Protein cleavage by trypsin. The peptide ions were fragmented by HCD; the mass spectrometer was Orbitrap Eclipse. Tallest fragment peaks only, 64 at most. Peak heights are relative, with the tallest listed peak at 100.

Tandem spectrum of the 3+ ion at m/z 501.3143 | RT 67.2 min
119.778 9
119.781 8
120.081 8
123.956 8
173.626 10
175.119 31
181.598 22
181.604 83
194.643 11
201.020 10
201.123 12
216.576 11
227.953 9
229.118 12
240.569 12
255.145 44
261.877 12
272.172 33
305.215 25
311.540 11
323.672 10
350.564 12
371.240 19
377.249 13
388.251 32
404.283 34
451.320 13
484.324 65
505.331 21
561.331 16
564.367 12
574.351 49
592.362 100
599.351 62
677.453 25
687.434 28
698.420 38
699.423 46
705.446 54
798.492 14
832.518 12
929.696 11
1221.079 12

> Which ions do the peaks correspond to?
y1 at 175.12; internal SL at 201.12; internal DI at 229.12; y2-NH3 at 255.15; y2 at 272.17; intact tag at 305.22; y3 at 371.24; b1 at 404.28; y4 at 484.32; b2 at 505.33; a3 at 564.37; b3-H2O at 574.35; b3 at 592.36; y5 at 599.35; a4 at 677.45; b4-H2O at 687.43; y6 at 698.42; b4 at 705.45

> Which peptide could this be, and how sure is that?
[TMTpro]-VTSLVVDIVPR (confidence 99%)

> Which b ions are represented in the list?
b1, b2, b3 and b4.

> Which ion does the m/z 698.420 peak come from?
The signal at m/z 698.420 is annotated y6: the last 6 residues (VDIVPR), charge 1+.